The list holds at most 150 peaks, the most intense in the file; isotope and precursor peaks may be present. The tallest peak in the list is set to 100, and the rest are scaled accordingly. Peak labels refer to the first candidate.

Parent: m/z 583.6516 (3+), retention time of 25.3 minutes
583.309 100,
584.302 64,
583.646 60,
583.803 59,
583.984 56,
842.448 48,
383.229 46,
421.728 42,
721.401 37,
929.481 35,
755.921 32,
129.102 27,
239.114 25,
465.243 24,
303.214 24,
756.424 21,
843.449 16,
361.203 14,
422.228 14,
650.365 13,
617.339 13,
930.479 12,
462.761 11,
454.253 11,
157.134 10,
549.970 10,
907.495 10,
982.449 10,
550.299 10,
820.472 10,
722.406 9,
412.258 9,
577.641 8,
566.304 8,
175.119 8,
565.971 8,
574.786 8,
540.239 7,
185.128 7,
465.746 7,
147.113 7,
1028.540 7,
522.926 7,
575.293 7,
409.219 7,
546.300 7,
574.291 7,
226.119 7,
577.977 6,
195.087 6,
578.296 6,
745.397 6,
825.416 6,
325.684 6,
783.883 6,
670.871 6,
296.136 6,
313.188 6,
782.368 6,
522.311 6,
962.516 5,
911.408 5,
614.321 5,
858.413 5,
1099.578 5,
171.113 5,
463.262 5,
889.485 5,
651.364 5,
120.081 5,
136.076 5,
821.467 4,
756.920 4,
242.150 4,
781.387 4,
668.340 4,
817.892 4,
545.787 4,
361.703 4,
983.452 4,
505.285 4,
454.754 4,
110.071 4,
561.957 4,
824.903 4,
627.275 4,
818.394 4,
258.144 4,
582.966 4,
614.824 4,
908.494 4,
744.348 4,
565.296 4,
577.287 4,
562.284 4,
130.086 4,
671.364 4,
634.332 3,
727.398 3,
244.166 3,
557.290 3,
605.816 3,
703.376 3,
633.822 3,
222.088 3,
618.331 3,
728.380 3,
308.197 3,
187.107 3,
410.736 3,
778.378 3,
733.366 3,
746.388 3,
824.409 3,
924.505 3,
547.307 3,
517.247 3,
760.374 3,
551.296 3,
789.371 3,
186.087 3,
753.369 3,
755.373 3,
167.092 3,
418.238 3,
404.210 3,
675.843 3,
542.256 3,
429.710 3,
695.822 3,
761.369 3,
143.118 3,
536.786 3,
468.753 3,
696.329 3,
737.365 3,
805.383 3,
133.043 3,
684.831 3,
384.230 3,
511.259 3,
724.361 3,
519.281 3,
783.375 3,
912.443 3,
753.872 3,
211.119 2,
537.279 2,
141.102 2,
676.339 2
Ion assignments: y1 175.119 | y2 303.214 | y3 418.238 | y4 546.300 | y5 617.339 | y6 745.397 | y7 842.448 | y7^2 421.728 | y8 929.481 | y8^2 465.243 | y9 1028.540 | y10 1099.578 | y11^2 614.321 | y12^2 670.871 | y13^2 727.398 | y14^2 755.921 | y15^3 549.970 | b2 239.114 | b3 296.136 | b4 409.219 | b5 522.311 | b6 650.365 | b6^2 325.684 | b7 721.401 | b7^2 361.203 | b8 820.472 | b8^2 410.736 | b9 907.495 | b9^2 454.253 | y6-NH3 728.380 | y7-NH3 825.416 | y8-NH3 912.443 | y11-NH3^2 605.816 | b9-H2O 889.485 | a2 211.119 | precursor-H2O^3 577.641 | int(GL-CO) 143.118 | int(HG-CO) 167.092 | int(GL) 171.113 | int(VS) 187.107 | int(HG) 195.087 | int(PQ) 226.119 | int(LQ) 242.150 | int(AVS) 258.144 | int(LQA) 313.188 | int(GLLQ) 412.258 | int(PQAQD) 540.239 | int(PQAQDK) 668.340 | immonium H 110.071 | b7^2 M+1 361.703 | y7^2 M+1 422.228 | b9^2 M+1 454.754 | y8^2 M+1 465.746 | y4 M+1 547.307 | precursor-H2O^3 M+1 577.977 | y11^2 M+1 614.824 | b6 M+1 651.364 | b7 M+1 722.406 | y14^2 M+1 756.424 | y14^2 M+2 756.920 | y7 M+1 843.449 | b9 M+1 908.494 | y8 M+1 930.479
Proposed sequence: THGLLQAVSPQAQDKR [high]
Modified residues: none
Monoisotopic mass: 1747.9329 Da
Precursor mass error: +0.0 ppm
Matched intensity: 46%
Cleavages seen: 15 of 15
Precursor neutral mass: 1747.933 Da
Order not shown by the fragments: none

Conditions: Fragmentation used: HCD. Source: synthetic peptides.